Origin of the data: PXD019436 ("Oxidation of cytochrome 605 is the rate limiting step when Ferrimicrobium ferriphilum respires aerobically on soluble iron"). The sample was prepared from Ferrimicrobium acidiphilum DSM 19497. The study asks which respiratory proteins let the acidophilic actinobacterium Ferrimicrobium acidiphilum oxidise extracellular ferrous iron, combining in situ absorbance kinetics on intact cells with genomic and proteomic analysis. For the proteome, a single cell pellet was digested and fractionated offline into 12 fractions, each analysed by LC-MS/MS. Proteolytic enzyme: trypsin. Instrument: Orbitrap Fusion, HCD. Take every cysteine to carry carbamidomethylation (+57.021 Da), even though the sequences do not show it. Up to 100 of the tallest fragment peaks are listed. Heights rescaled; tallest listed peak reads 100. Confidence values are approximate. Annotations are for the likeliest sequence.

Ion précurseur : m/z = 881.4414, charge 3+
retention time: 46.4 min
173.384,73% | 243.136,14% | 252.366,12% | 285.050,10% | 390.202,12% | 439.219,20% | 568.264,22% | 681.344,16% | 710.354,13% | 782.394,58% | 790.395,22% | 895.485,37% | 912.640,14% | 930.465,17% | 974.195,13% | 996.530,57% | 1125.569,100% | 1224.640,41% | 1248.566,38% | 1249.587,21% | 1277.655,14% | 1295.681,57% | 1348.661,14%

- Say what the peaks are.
  439.219 → y3
568.264 → y4
681.344 → y5
782.394 → y6
895.485 → y7
996.530 → y8
1125.569 → y9
1224.640 → y10
1295.681 → y11
243.136 → b2
390.202 → b3
790.395 → b7
1248.566 → b12
1277.655 → y11-H2O
930.465 → b9-H2O

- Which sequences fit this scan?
  1. IEFASLEASANDVAVETITLQ[+0.9840]YEK: very high, 99%

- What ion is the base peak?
  The ion y9 accounts for m/z 1125.569: the last 9 residues (ETITLQYEK), charge 1+.

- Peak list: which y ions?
  y3, y4, y5, y6, y7, y8, y9, y10 and y11.

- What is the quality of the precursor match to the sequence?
  Theory gives m/z 881.4410; the error is then +0.5 ppm.

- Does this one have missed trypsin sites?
  No.